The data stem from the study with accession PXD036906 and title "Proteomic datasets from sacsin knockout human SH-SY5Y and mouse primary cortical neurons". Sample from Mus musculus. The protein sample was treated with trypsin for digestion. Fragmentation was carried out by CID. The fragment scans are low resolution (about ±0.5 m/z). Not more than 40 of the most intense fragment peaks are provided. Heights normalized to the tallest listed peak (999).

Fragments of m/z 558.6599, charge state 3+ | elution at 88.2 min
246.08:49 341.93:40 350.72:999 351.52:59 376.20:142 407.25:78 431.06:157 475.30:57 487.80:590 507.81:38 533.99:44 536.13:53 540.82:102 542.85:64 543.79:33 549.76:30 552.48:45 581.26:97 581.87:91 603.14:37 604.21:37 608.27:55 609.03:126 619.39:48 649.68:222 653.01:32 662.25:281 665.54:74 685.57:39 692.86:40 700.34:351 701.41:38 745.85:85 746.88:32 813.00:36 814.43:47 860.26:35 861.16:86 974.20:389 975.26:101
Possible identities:
1. [+229.1629]-C[+57.0215]ALSEALPQVK[+229.1629] (confident)
PTMs: a TMT 6/10/11-plex tag on the N-terminus, carbamidomethylation on C1 and a TMT 6/10/11-plex tag on K11 | Precursor error: -0.5 ppm | Share of listed intensity explained: 67% | Bond coverage: 5 of 10 | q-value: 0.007 | Protein: Outer kinetochore KNL1 complex subunit ZWINT (Zwint, Q9CQU5) | Protein positions: 118-128 | Organism: Mus musculus | Measured neutral mass: 1672.958 Da
Labelled peaks:
246.08 49 unassigned
341.93 40 unassigned
350.72 999 y4(2+)
351.52 59 unassigned
376.20 142 y1
407.25 78 y5(2+)
431.06 157 b6(2+)
475.30 57 y2
487.80 590 b7(2+)
507.81 38 unassigned
533.99 44 unassigned
536.13 53 b8(2+)
540.82 102 unassigned
542.85 64 unassigned
543.79 33 unassigned
549.76 30 unassigned
552.48 45 unassigned
581.26 97 unassigned
581.87 91 unassigned
603.14 37 y3
604.21 37 unassigned
608.27 55 unassigned
609.03 126 unassigned
619.39 48 unassigned
649.68 222 b10(2+)
653.01 32 unassigned
662.25 281 unassigned
665.54 74 unassigned
685.57 39 unassigned
692.86 40 unassigned
700.34 351 y4
701.41 38 y4 13C
745.85 85 unassigned
746.88 32 unassigned
813.00 36 unassigned
814.43 47 unassigned
860.26 35 unassigned
861.16 86 b6
974.20 389 b7
975.26 101 b7 13C